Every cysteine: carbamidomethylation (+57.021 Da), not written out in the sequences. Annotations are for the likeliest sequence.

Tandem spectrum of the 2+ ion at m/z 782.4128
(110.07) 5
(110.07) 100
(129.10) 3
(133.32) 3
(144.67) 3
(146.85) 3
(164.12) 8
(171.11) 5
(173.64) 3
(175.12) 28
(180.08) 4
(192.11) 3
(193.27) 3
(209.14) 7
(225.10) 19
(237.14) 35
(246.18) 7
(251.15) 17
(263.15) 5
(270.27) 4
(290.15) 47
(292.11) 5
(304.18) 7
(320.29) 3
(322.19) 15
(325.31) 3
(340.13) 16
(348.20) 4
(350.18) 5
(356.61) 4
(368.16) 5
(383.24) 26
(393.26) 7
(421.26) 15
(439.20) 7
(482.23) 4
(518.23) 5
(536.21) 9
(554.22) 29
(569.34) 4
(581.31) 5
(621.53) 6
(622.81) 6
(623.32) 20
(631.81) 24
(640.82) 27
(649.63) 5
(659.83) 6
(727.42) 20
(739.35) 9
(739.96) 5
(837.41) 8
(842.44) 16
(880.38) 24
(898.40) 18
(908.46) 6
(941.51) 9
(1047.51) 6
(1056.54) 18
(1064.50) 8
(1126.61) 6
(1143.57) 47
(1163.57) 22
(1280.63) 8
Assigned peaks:
y2: 246.18
y3: 383.24
y5: 569.34
y7: 727.42
y8: 842.44
y9: 941.51
y10: 1056.54
y11: 1143.57
y12: 1280.63
y12(2+): 640.82
b2: 171.11
b4: 421.26
b6: 623.32
b8: 837.41
b9: 908.46
b13(2+): 659.83
y1-H2O: 129.10
y12-H2O(2+): 631.81
b11-H2O: 1064.50
b12-H2O: 1163.57
a4: 393.26
int(VH-CO): 209.14
int(HS): 225.10
int(VH): 237.14
int(IH): 251.15
int(AIH): 322.19
int(HSD): 340.13
int(HSDV): 439.20
Imm-H: 110.07
Best hit: VAIHSDVDASSVHVK
Reliability: confident, 99%
Theoretical neutral mass: 1562.8053 Da
Mass error: +3.7 ppm
Matched intensity: 64%
Bond coverage: 11 of 14
Protein match: Propionyl-CoA carboxylase alpha chain, mitochondrial (PCCA, P05165)
Location: 90-104
Order taken from the database: V1-A2, S11-V12, V14-K15

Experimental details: The sample was obtained from Homo sapiens. The experiment used HCD for fragmentation.